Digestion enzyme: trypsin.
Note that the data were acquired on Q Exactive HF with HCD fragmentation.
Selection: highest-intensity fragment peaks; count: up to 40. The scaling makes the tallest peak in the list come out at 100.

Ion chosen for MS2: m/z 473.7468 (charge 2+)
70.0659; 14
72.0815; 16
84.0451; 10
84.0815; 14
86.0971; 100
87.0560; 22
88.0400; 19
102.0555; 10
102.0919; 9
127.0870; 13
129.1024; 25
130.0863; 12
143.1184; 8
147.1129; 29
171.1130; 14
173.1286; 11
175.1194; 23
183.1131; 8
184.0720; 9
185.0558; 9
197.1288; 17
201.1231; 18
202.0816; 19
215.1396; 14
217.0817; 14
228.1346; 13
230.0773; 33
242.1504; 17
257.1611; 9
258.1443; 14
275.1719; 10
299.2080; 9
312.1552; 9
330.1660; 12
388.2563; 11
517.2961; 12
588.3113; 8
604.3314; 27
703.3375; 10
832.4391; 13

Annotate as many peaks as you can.
86.0971 -> imm(L/I); 230.0773 -> b(2); 147.1129 -> y(1); 604.3314 -> y(5); 129.1024 -> y(1)-H2O; 87.0560 -> a(1); 88.0400 -> imm(D); 202.0816 -> a(2); 201.1231 -> int IS; 242.1504 -> int LQ; 84.0815 -> imm(K-NH3); 217.0817 -> int SE; 258.1443 -> y(2)-NH3; 832.4391 -> y(7); 517.2961 -> y(4); 130.0863 -> y(1)-NH3; 330.1660 -> int ISE; 388.2563 -> y(3); 173.1286 -> int IS-CO; 275.1719 -> y(2); 84.0451 -> imm(E-H2O); 102.0555 -> imm(E); 312.1552 -> int ISE-H2O; 257.1611 -> y(2)-H2O; 183.1131 -> int IS-H2O

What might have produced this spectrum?
1) NDISELQK, 0.99

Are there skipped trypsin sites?
No.